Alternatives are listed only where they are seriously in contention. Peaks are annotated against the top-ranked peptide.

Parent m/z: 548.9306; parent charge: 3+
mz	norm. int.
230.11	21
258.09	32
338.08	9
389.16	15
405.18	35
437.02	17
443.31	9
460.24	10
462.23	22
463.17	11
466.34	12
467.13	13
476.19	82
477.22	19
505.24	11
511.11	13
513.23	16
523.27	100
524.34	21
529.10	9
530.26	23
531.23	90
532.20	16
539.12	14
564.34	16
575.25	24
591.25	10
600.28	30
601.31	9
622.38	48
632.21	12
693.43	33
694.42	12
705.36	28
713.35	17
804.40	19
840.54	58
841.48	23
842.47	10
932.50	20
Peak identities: 462.23 = y3, 523.27 = y8^2, 591.25 = y4, 600.28 = b5, 601.31 = b5 13C, 705.36 = y5, 713.35 = b6, 804.40 = y6, 932.50 = y7
Best hit: HGNQYIQVNEPW(+31.99)K [probable, 85%]
Molecular formula: C73H105N21O23
Theoretical neutral mass: 1643.7692 Da
Precursor neutral mass: 1643.770 Da
Order not shown by the fragments: H1-Y5, P11-K13

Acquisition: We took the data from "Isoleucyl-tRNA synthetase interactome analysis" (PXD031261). Taxon: Homo sapiens. Sample conditions: strain: HEK293T; material: cells; extract: anti-Flag affinity purification eluate, in-gel tryptic digest. enzyme=trypsin. Precursors were fragmented using CID; instrument: Orbitrap Fusion Lumos. Fragment m/z values are accurate only to about 0.5.